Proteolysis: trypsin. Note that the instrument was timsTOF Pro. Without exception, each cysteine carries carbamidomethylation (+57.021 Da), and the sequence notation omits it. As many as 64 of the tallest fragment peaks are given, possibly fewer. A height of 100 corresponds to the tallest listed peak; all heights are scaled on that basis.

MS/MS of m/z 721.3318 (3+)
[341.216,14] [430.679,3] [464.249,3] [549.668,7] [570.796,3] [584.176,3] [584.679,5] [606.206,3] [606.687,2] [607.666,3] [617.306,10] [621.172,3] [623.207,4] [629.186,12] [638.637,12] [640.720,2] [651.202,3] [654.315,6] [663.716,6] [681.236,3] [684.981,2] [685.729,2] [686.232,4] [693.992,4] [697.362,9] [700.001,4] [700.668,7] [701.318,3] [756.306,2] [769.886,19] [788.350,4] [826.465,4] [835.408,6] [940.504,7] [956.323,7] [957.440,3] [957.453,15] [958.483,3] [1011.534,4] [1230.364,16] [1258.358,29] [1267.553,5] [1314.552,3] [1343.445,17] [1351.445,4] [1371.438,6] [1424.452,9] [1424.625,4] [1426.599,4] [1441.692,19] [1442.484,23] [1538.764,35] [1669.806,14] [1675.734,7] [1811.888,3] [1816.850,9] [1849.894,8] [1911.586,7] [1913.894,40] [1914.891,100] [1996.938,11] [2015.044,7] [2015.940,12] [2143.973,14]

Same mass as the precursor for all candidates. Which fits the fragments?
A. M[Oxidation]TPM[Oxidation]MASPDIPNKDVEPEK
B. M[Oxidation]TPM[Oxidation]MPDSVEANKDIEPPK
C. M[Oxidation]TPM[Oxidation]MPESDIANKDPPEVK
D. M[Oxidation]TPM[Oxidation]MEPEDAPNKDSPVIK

Select B (M[Oxidation]TPM[Oxidation]MPDSVEANKDIEPPK).

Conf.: confident
Assignments: 341.216 [y3 +PPK] | 826.465 [y7] | 940.504 [y8 +N] | 1011.534 [y9 +A] | 570.796 [y10^2 +E] | 1441.692 [y13 +DSV] | 1538.764 [y14 +P] | 769.886 [y14^2] | 1669.806 [y15 +M] | 835.408 [y15^2] | 1816.850 [y16 +M[Oxidation]] | 1913.894 [y17 +P] | 957.453 [y17^2] | 638.637 [y17^3] | 1849.894 [y17-CH4SO] | 1996.938 [y18-H2O] | 606.206 [b5-H2O] | 700.001 [p-CH4SO^3]